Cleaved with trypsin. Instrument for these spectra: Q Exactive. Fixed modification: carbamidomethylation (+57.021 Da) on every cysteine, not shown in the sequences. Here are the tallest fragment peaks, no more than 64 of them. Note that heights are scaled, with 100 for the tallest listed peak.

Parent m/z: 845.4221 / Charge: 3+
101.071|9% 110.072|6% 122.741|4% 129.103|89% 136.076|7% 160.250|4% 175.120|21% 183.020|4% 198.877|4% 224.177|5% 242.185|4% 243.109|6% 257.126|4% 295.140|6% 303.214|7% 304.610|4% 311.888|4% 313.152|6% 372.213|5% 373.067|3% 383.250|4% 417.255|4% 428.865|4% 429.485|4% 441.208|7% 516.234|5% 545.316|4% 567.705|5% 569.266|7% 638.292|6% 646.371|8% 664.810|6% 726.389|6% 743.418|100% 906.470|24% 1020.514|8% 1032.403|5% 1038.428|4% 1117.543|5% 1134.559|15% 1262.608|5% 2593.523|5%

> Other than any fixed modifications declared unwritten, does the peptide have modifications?
No, there is none to report.

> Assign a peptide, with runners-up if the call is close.
KLPSQQQSFNNQNNYPTQNKR
Conf.: 99%
Alternatives: none

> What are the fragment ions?
ion	m/z
y1	175.120
y2	303.214
y3	417.255
y4	545.316
y5	646.371
y6	743.418
y6++	372.213
y7	906.470
y8	1020.514
y9	1134.559
y10	1262.608
b2	242.185
y6-NH3	726.389
y9-NH3	1117.543
b2-H2O	224.177
int. NQ	243.109
int. QQ	257.126
int. PSQ-H2O	295.140
int. PSQ	313.152
int. PSQQ	441.208
int. PSQQQ	569.266
Q immonium	101.071
Y immonium	136.076

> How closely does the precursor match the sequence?
Calculated m/z 845.4213 implies an error of +0.9 ppm.